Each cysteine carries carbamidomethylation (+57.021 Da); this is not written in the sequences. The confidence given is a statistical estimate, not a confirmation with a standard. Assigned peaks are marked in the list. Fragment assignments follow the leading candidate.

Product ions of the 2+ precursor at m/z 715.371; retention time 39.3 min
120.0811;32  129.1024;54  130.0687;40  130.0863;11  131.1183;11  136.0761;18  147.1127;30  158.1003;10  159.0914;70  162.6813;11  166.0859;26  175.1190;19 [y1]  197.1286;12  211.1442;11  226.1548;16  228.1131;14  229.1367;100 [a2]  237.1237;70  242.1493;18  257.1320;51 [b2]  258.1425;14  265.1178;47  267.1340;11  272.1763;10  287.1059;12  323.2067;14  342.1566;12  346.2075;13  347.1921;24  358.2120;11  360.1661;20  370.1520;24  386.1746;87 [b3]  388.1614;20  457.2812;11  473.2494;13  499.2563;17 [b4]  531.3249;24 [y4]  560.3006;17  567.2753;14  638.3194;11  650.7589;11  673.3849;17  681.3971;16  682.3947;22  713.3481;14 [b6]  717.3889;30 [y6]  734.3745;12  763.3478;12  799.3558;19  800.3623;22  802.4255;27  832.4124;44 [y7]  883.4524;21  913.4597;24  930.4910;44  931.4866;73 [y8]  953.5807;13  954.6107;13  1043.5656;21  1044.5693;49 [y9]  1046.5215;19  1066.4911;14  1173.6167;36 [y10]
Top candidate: [Delta:H(2)C(2)]-VMEIVDADEKVR
ID confidence: fair, 65%
Observed mass: 1428.727 Da

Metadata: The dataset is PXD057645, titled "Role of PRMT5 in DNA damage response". The sample derives from Homo sapiens. Proteolysis was carried out with trypsin. The instrument was Orbitrap Exploris 240, and the fragmentation method was HCD.